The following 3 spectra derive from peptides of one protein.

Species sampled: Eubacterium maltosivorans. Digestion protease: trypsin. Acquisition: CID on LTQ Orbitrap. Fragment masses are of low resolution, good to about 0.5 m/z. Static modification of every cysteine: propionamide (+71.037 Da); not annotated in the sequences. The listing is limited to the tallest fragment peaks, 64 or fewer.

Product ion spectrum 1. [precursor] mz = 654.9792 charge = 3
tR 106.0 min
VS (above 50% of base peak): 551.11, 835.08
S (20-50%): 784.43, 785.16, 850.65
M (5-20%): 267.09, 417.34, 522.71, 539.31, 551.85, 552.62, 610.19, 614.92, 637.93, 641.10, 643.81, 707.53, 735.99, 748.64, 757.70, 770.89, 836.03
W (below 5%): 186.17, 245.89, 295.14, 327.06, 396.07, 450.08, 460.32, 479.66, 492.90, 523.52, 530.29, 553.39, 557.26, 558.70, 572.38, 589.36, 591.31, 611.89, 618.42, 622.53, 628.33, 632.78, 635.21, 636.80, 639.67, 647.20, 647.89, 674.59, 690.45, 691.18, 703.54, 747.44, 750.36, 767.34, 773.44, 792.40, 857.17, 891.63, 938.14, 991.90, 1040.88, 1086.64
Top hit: YMTPGGIFDAYRTDEVK
Confidence: 0.99
Competing matches: -
Interpreted peaks:
m/z 267.09: a2
m/z 295.14: b2
m/z 396.07: b3
m/z 551.11: y15-H2O+++
m/z 591.31: y5
m/z 622.53: y10++
m/z 707.53: y12++
m/z 735.99: y13++
m/z 747.44: y6
m/z 784.43: y14++
m/z 835.08: y15++
m/z 850.65: b15-H2O++

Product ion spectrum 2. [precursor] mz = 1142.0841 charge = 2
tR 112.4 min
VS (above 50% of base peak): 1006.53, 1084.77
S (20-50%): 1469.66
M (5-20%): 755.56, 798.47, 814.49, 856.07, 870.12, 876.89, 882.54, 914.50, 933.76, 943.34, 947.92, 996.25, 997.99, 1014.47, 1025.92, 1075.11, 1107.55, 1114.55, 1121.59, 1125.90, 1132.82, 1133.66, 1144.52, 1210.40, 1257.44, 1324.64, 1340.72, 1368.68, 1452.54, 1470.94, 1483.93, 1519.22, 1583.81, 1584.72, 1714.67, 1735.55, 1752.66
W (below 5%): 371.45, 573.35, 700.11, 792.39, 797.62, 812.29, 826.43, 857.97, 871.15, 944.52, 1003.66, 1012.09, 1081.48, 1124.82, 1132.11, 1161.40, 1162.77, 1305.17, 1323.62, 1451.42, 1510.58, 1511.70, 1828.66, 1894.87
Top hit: DGVPSIMNPDDKAGLEAALELK
Confidence: 0.99
Competing matches: -
Interpreted peaks:
m/z 573.35: y5
m/z 700.11: b7
m/z 792.39: y15++
m/z 857.97: y16++
m/z 882.54: b18-H2O++
m/z 914.50: y17++
m/z 943.34: y9
m/z 944.52: y9 iso1
m/z 1006.53: y19++
m/z 1014.47: y10
m/z 1084.77: y21++
m/z 1132.82: precursor-H2O++
m/z 1257.44: y12
m/z 1323.62: b13-NH3
m/z 1340.72: b13
m/z 1452.54: y14-NH3
m/z 1469.66: y14
m/z 1510.58: b15
m/z 1583.81: y15
m/z 1584.72: y15 iso1
m/z 1714.67: y16
m/z 1894.87: b19

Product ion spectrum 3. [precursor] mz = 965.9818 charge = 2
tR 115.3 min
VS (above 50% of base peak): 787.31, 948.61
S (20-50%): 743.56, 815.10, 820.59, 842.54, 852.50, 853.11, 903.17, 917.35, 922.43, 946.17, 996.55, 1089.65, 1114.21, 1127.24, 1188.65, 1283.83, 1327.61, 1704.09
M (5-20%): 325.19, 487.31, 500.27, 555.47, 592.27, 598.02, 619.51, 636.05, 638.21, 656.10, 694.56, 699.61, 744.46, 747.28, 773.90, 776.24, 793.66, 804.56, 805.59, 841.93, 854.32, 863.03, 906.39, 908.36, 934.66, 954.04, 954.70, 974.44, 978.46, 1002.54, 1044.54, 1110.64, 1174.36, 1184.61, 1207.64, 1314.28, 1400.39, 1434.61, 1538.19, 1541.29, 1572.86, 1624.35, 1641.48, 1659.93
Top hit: VQMPCLVTALGEMNTPR
Confidence: 0.99
Competing matches: -
Interpreted peaks:
m/z 487.31: y4
m/z 743.56: b6
m/z 747.28: y6
m/z 787.31: y14++
m/z 804.56: y7
m/z 842.54: b7
m/z 852.50: y15++
m/z 917.35: y8
m/z 996.55: b9-H2O
m/z 1089.65: y10
m/z 1110.64: b10-NH3
m/z 1184.61: b11
m/z 1188.65: y11
m/z 1572.86: y14
m/z 1659.93: b15
m/z 1704.09: y15

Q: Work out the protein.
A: Electron transfer flavoprotein small subunit (CPZ25_015215, A0A4P9CAI9).

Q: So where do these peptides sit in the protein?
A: DGVPSIMNPDDKAGLEAALELK (28-49), VQMPCLVTALGEMNTPR (168-184), YMTPGGIFDAYRTDEVK (185-201).

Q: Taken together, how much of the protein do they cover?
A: 56/260 residues (22%).